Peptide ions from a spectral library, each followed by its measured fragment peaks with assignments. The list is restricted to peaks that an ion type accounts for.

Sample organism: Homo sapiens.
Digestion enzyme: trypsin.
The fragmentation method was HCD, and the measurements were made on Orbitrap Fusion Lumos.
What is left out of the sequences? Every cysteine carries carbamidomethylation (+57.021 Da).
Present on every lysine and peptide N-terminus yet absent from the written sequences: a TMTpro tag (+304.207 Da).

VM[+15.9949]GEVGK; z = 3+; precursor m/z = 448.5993
(187.071, 146) (GE internal), (226.163, 65) (y1^2)
(305.214, 183) (cleaved tag), (376.287, 106) (a1)
(404.282, 508) (b1), (451.319, 899) (y1)
(487.319, 117) (b2-64), (508.341, 1000) (y2)
(607.409, 265) (y3), (608.339, 323) (b3)
(673.383, 115) (b4-64), (709.386, 60) (a4)
(737.381, 397) (b4)
Confidence: very strong, 98%

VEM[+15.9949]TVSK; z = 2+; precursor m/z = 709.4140
(305.214, 70) (cleaved tag), (376.288, 64) (a1)
(404.282, 111) (b1), (434.254, 195) (y5-18^2)
(451.320, 84) (y1), (533.325, 47) (b2)
(538.351, 102) (y2), (637.420, 49) (y3)
(677.415, 1000) (precursor-64^2), (821.503, 53) (y5-64)
(867.500, 103) (y5-18), (950.545, 75) (y6-64)
Confidence: very strong, 99%

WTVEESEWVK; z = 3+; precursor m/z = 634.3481
(159.091, 407) (Imm-W), (305.214, 106) (cleaved tag)
(451.319, 1000) (y1), (491.292, 72) (b1)
(550.387, 439) (y2), (592.341, 95) (b2)
(691.410, 418) (b3), (736.466, 176) (y3)
(820.452, 524) (b4), (921.498, 84) (a5)
(949.493, 135) (b5), (1018.512, 80) (b6-18)
(1036.524, 86) (b6), (1147.556, 105) (b7-18)
(1165.566, 378) (b7)
Confidence: very strong, 99%

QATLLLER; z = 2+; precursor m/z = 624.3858
(175.119, 1000) (y1), (287.135, 164) (y2-17)
(305.214, 153) (cleaved tag), (400.219, 153) (y3-17)
(417.245, 109) (y3), (433.273, 398) (b1)
(504.310, 168) (b2), (530.329, 107) (y4)
(587.347, 118) (b3-18), (605.357, 362) (b3)
(615.381, 228) (precursor-18^2), (615.873, 174) (precursor-17^2)
(718.441, 840) (b4), (744.461, 130) (y6)
(815.498, 444) (y7), (831.525, 906) (b5)
(944.609, 358) (b6), (1073.646, 469) (b7)
Confidence: very strong, 99%

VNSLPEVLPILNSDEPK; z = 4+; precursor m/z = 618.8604
(274.689, 537) (y2^2), (305.214, 129) (cleaved tag)
(326.170, 257) (PEV internal), (404.282, 155) (b1)
(451.319, 535) (y1), (548.372, 1000) (y2)
(587.346, 153) (b3-18), (605.357, 577) (b3)
(649.391, 128) (PEVLPI internal), (718.441, 794) (b4)
(944.536, 180) (b6), (1043.602, 137) (b7)
(1156.686, 149) (b8)
Confidence: very strong, 99%